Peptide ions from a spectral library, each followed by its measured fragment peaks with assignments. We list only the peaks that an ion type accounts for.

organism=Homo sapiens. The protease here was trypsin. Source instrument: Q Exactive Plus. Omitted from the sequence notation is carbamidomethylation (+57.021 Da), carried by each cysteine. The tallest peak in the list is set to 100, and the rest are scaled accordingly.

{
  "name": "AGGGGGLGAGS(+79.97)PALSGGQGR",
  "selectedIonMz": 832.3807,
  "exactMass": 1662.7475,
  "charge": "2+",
  "m_z": [175.119, 229.092, 232.140, 243.109, 329.156, 339.141, 357.152, 360.197, 417.219, 442.241, 452.225, 470.234, 474.240, 484.747, 509.247, 548.777, 561.273, 580.284, 637.304, 674.358, 724.336, 842.446, 968.490, 1039.527, 1096.548, 1194.530, 1209.634],
  "intensity": [5, 4, 9, 3, 4, 13, 11, 3, 5, 31, 22, 8, 24, 6, 18, 9, 67, 20, 5, 26, 8, 100, 79, 28, 92, 20, 8],
  "ann": ["y(1)", "internal GGGG", "y(2)", "b(4)", "a(6)", "b(6)-H2O", "b(6)", "y(3)", "y(4)", "a(7)", "b(7)-H2O", "b(7)", "y(5)", "y(11)-H3PO4^2", "b(8)-H2O", "y(13)-H3PO4^2", "y(6)", "b(9)-H2O", "b(10)-H2O", "y(7)", "b(11)-H3PO4", "y(9)", "y(11)-H3PO4", "y(12)-H3PO4", "y(13)-H3PO4", "y(13)", "y(14)-H3PO4"]
}
P(correct): 99%